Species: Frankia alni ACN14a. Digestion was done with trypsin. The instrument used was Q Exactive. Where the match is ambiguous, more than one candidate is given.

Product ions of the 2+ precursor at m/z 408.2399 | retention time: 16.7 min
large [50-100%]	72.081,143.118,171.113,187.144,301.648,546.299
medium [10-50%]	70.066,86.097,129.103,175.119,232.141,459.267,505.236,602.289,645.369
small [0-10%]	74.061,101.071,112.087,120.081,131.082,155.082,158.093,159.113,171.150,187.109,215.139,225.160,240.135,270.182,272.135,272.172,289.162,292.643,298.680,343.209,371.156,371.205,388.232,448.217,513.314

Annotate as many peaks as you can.
mz,ion
175.119,y1+
289.162,y2+
388.232,y3+
459.267,y4+
546.299,y5+
645.369,y6+
171.113,b2+
270.182,b3+
158.093,y1-NH3+
272.135,y2-NH3+
371.205,y3-NH3+
143.118,a2+
159.113,internal-VS-CO
187.109,internal-VS
72.081,Imm-V
112.087,Imm-R-NH3

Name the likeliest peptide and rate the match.
AVVSAVNR
Probability correct: 0.99